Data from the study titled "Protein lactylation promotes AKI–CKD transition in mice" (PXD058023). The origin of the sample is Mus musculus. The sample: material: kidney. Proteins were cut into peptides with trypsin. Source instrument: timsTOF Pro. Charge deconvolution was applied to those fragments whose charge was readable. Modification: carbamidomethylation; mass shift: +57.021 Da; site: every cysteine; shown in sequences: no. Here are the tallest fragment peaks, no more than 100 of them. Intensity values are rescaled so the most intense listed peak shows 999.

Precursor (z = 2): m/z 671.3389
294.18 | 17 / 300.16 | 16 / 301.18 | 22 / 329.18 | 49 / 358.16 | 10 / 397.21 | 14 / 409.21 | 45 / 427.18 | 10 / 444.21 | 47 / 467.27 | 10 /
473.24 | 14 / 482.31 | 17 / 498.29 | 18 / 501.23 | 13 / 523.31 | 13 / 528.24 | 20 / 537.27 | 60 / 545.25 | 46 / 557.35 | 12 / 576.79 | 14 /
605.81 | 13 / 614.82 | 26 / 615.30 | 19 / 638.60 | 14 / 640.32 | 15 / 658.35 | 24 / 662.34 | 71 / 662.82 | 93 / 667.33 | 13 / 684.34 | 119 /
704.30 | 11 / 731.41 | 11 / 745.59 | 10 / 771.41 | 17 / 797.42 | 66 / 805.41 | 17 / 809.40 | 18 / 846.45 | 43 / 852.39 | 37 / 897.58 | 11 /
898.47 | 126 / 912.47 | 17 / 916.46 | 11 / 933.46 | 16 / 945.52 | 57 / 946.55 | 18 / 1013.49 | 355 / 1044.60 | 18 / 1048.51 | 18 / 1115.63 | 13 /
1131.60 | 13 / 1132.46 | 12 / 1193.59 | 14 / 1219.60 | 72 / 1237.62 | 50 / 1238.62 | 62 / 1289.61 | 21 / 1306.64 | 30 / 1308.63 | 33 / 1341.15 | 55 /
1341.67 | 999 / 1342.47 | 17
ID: NK(+86.04)DTLFQDFK (90%)
Monoisotopic mass: 1340.6612 Da
Error: +1.5 ppm
Share of listed intensity explained: 71%
Bonds covered: 7 of 9
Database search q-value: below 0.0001
Taxon: Mus musculus
Interpreted peaks:
1341.67 → prec
1013.49 → y8
898.47 → y7
684.34 → y5
662.82 → prec-NH3++
662.34 → prec-H2O++
797.42 → y6
537.27 → y4
329.18 → b2
444.21 → b3
545.25 → b4
409.21 → y3
658.35 → b5
528.24 → b4-NH3
1048.51 → b8
294.18 → y2
805.41 → b6
933.46 → b7
640.32 → b5-H2O
605.81 → y9-NH3++
427.18 → b3-NH3